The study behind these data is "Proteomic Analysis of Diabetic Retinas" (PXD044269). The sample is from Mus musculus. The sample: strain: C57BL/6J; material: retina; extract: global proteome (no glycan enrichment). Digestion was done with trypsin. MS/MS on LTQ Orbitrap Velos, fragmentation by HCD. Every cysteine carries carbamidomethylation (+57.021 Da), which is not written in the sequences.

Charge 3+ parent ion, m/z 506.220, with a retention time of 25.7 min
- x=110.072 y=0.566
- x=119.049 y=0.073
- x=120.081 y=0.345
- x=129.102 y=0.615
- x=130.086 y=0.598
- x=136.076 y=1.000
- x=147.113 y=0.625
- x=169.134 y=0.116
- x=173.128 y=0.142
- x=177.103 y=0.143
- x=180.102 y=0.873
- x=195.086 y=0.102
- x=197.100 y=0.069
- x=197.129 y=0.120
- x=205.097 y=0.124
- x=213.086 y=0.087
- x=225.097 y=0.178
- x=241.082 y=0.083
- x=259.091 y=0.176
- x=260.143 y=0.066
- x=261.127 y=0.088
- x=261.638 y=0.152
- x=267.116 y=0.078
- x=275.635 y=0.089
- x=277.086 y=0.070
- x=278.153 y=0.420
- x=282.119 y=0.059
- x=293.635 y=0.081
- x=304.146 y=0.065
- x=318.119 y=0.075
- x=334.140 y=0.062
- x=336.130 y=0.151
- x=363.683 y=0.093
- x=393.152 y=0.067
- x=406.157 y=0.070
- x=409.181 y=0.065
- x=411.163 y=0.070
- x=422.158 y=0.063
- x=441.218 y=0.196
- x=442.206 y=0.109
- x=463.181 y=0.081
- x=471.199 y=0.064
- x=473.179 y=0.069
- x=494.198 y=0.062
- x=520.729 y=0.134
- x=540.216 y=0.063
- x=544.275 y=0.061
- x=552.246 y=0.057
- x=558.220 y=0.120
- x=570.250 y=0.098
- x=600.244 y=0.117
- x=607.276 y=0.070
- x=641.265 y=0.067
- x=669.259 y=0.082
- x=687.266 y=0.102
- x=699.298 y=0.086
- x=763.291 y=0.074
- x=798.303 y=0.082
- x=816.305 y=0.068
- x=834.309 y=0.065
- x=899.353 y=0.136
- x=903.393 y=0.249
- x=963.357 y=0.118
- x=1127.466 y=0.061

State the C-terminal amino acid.
It is lysine (K).

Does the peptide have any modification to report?
Modified: yes (oxidation on M2).

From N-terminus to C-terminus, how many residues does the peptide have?
The peptide is 12 residues long.

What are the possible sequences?
LM(ox)ESHGFEEYMK
ID confidence: near certain, 99%
Lower-ranked matches: n/a

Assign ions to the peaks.
110.072 = imm H, 120.081 = imm F, 129.102 = y1-H2O, 130.086 = y1-NH3, 136.076 = imm Y, 147.113 = y1, 177.103 = internal-GF-CO, 195.086 = internal-HG, 197.129 = b2-CH4SO, 205.097 = internal-GF, 225.097 = internal-SH, 241.082 = internal-EE-H2O, 259.091 = internal-EE, 260.143 = y2-H2O, 261.127 = b2, 277.086 = internal-M(ox)E, 278.153 = y2, 282.119 = internal-SHG, 334.140 = internal-GFE, 411.163 = internal-ESHG, 422.158 = internal-EEY, 441.218 = y3, 463.181 = internal-GFEE, 471.199 = internal-HGFE, 520.729 = y8^2, 552.246 = y4-H2O, 699.298 = y5, 903.393 = y7

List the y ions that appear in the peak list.
y1, y2, y3, y5, y7 and y8.